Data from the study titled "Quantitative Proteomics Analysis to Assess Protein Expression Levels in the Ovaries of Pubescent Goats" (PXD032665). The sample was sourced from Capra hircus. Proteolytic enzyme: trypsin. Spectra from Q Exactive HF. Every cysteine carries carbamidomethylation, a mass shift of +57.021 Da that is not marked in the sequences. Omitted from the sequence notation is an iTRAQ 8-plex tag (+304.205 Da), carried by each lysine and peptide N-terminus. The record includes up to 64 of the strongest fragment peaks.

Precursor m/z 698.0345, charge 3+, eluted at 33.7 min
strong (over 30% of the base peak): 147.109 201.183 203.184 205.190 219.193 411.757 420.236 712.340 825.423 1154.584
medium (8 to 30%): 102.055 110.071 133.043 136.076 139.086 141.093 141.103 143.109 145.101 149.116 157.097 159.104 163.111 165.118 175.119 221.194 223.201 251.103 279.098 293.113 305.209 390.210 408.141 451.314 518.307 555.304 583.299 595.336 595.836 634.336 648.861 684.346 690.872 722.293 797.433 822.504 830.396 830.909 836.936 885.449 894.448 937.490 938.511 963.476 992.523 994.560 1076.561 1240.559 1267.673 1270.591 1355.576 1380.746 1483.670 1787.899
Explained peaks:
y1: 451.314
y4: 822.504
y4 2+: 411.757
y6: 994.560
y7: 1154.584
y8: 1267.673
y8 2+: 634.336
y9: 1380.746
y9 2+: 690.872
y11 2+: 836.936
b1: 420.236
b2: 583.299
b3: 712.340
b4: 825.423
b5: 938.511
b8: 1270.591
a2: 555.304
a3: 684.346
a4: 797.433
imm(E): 102.055
imm(C(cam)): 133.043
imm(Y): 136.076
intact tag: 305.209
First choice: DYELLCGDNTRK 99%
Chemical formula: C75[13C]14H146N24[15N]2O29S | Calculated mass: 2091.0880 Da | Precursor error: -3.0 ppm | Intensity explained: 42% | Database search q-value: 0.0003